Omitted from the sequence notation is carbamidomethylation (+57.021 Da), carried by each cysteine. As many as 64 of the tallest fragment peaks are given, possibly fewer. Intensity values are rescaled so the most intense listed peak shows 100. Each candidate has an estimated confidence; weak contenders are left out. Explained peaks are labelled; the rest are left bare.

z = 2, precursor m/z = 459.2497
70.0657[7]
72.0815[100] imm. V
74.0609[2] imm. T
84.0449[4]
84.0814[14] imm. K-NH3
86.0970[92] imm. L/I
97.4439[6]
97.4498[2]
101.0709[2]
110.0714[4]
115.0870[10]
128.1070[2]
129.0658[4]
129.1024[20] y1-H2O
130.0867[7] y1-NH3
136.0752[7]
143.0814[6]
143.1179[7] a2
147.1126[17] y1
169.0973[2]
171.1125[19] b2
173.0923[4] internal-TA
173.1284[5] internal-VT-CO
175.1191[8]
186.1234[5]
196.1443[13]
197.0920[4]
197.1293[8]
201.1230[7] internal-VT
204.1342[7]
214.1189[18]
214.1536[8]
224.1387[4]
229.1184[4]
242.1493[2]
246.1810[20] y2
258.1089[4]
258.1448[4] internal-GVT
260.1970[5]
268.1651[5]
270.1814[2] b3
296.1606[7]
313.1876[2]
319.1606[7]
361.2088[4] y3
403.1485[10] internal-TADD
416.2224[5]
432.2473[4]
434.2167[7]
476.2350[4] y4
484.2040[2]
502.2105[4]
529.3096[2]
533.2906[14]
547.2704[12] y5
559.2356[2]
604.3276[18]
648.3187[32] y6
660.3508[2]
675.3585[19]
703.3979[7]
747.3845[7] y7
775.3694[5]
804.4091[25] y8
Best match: LGVTADDVK (prob. 99%)
Mods: none
Elemental formula: C39H68N10O15
Calculated monoisotopic mass: 916.4866 Da
Error: -1.9 ppm
Intensity explained: 62%
Cleavages seen: 8 of 8
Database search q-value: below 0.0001
Source protein: Malate dehydrogenase, cytoplasmic (Mdh1, P14152)
Location: 171-179
Order not fixed by the main ion series: none

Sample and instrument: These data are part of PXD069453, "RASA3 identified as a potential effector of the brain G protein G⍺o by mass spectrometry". The origin of the sample is Mus musculus. The sample: material: whole brain lysate immunoprecipitate; treatment: control IgG IP; extract: gel plug in-gel tryptic digest. Proteolysis was carried out with trypsin. The instrument in this experiment was Q Exactive Plus; ions were fragmented by HCD.